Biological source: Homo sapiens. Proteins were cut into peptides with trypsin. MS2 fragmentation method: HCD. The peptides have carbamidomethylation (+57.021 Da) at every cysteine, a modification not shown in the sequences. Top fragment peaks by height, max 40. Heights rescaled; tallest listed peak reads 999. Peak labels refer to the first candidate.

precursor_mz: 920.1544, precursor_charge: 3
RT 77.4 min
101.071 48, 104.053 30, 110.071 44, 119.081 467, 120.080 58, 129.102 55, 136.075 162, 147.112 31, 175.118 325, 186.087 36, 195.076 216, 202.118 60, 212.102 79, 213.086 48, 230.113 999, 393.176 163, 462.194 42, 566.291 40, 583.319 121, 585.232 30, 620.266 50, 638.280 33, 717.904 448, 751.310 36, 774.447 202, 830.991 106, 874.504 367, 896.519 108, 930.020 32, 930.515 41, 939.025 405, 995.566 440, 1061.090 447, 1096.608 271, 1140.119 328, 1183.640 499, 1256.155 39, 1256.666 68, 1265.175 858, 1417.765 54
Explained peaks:
ion	m/z
Imm-Q	101.07
Imm-M	104.05
Imm-Y	136.08
y1	175.12
a2	202.12
b2-H2O	212.10
b2-NH3	213.09
b2	230.11
b3	393.18
b4-H2O	462.19
y5-NH3	566.29
y5	583.32
b6-H2O	620.27
b6	638.28
y13^2	717.90
b7-H2O	751.31
y14^2	774.45
y15^2	830.99
y16^2	874.50
y8	896.52
y17-H2O^2	930.02
y17-NH3^2	930.52
y17^2	939.03
y18^2	995.57
y19^2	1061.09
y20^2	1096.61
y21^2	1140.12
y22^2	1183.64
y23-H2O^2	1256.16
y23-NH3^2	1256.67
y23^2	1265.18
y13-NH3	1417.77
Peptide: TQYSSAMLESLLPGIRDLSLPPVDR
Assignment confidence: 99%
Also possible: -
Molecular formula: C121H200N32O39S
Calculated monoisotopic mass: 2757.4371 Da
Error: +1.5 ppm
Intensity explained: 88%
Backbone bonds with an ion: 14 of 24
Protein match: Puromycin-sensitive aminopeptidase (NPEPPS, P55786)
Position in protein: 591-615
Species: Homo sapiens